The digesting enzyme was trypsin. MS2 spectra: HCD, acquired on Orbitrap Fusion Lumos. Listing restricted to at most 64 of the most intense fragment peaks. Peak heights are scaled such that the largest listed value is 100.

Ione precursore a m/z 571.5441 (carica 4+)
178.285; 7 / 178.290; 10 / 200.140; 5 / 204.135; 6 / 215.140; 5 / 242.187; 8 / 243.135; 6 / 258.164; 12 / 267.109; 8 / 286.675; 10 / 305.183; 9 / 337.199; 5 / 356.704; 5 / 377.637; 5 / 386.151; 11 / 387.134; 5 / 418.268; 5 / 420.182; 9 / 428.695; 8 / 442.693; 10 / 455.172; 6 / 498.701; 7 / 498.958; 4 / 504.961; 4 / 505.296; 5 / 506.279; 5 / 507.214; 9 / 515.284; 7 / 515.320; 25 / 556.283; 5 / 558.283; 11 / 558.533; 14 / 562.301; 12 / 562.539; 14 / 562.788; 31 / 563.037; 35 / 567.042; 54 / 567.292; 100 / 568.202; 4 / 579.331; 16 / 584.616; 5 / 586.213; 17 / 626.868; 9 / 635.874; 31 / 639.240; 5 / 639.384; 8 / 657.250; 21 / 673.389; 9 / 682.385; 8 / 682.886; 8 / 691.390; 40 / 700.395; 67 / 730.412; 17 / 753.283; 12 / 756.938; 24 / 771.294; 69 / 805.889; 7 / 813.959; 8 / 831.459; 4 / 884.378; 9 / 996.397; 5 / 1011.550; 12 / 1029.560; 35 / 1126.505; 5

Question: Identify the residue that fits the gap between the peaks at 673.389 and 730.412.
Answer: The match is glycine (G): gap 57.023, residue mass 57.021.

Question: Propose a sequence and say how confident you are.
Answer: EHGMMANIEIKPTTGTGPLTGK
ID confidence: 99%

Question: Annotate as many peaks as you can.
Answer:
precursor-NH3++++ 567.292
b7 771.294
y14++ 700.395
precursor-H2O++++ 567.042
y14-H2O++ 691.390
y11 1029.560
y13++ 635.874
y5 515.320
y15++ 756.938
b6 657.250
b5 586.213
y8 730.412
y12++ 579.331
b7-H2O 753.283
y11-H2O 1011.550
y5++ 258.164
b7++ 386.151
b8++ 442.693
y6++ 286.675
b8 884.378
b9++ 507.214
y3 305.183
y13-H2O++ 626.868
y7 673.389
b2 267.109
y16++ 813.959
internal-IK 242.187
b15++ 805.889
b9-NH3++ 498.701
y11++ 515.284
y2 204.135
b4 455.172
internal-IE 243.135
y8-H2O++ 356.704
y11-H2O++ 506.279
b6-H2O 639.240
y15+++ iso1 505.296
b10 1126.505
b9-NH3 996.397
y7++ 337.199
b7-NH3++ 377.637
y4 418.268
internal-LT 215.140
y15+++ 504.961
b5-H2O 568.202
y9 831.459

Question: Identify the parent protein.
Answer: Glycerophosphodiester phosphodiesterase, cytoplasmic (ugpQ, P10908), residues 106 to 127.

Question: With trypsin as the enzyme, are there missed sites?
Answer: Count: 0.